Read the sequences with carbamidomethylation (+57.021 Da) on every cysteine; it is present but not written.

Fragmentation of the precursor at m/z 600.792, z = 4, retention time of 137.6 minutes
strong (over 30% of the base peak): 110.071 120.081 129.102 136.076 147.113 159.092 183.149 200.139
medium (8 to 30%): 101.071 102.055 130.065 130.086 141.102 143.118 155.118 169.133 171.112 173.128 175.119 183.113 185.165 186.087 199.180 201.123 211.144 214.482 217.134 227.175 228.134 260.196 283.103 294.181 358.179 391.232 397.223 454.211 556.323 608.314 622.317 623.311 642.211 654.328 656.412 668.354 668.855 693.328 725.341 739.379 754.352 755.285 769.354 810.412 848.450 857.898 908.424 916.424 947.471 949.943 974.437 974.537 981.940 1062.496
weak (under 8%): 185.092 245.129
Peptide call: NLPIM(+15.99)TSIEHWDHAFNSPFK
Certainty: 0.50
Other candidates: NLPIM(+15.99)TSLEHWDHAFNSPFK, 0.50
The sequence fits with Ile and with Leu.
Fragment ions for the leading candidate:
| m/z | ion |
|---|---|
| 147.113 | y1 |
| 294.181 | y2 |
| 391.232 | y3 |
| 739.379 | y6 |
| 810.412 | y7 |
| 947.471 | y8 |
| 1062.496 | y9 |
| 693.328 | y11^2 |
| 857.898 | y14^2 |
| 908.424 | y15^2 |
| 981.940 | y16^2 |
| 228.134 | b2 |
| 129.102 | y1-H2O |
| 130.086 | y1-NH3 |
| 949.943 | y16-CH4SO^2 |
| 200.139 | a2 |
| 358.179 | PIM(+15.99) internal |
| 102.055 | imm. E |
| 110.071 | imm. H |
| 120.081 | imm. F |
| 159.092 | imm. W |

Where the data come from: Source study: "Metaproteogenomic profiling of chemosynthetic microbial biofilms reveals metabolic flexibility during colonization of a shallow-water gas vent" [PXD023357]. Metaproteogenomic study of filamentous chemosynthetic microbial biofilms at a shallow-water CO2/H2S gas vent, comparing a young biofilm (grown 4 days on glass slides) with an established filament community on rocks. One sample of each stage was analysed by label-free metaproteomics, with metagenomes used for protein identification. Sample conditions: organism: microbial mat metagenome (Epsilon- and Gammaproteobacteria); material: filamentous microbial biofilm; setting: shallow-water marine gas vent, about 3 m depth; extract: total protein, Laemmli buffer and urea, in-gel trypsin digest; method: label-free nanoLC-MS/MS, C18, Q Exactive HF, data-dependent acquisition. Enzyme used for proteolysis: trypsin.